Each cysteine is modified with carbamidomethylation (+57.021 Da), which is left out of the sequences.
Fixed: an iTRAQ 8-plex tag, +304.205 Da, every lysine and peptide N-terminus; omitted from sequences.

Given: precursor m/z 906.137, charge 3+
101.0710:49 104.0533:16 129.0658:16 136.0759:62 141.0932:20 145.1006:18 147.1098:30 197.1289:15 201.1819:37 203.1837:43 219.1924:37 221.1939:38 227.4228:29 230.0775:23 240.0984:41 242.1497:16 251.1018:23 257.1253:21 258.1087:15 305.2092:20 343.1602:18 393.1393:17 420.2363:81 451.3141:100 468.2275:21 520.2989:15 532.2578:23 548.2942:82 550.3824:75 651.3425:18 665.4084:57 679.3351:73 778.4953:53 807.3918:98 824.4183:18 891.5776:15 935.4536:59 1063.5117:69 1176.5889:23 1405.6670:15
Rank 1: DQMQQQLNDYEQLLDVK (99%)
Modified residues: only the fixed ones
Theoretical neutral mass: 2715.3999 Da
Matched intensity: 74%
Bonds covered: 13 of 16
Observed mass: 2715.389 Da
Order not shown by the fragments: N8-D9, Y10-Q12
Identified fragments: 451.31 (y1) | 807.39 (b4) | 548.29 (b2) | 420.24 (b1) | 550.38 (y2) | 679.34 (b3) | 1063.51 (b6) | 136.08 (immonium Y) | 935.45 (b5) | 665.41 (y3) | 778.50 (y4) | 101.07 (immonium Q) | 240.10 (int EQ-H2O) | 1176.59 (b7) | 230.08 (int ND) | 305.21 (whole tag) | 651.34 (a3) | 343.16 (int LND) | 393.14 (int NDY) | 104.05 (immonium M) | 242.15 (int QL) | 258.11 (int EQ) | 891.58 (y5) | 1405.67 (b9) | 520.30 (a2)

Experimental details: Source organism: Capra hircus. Sample details: strain: Anhui white goat; material: ovary; itraq mix: prepubertal and pubertal ovaries. Proteins were digested with trypsin. Mass spectrometer used: Q Exactive HF.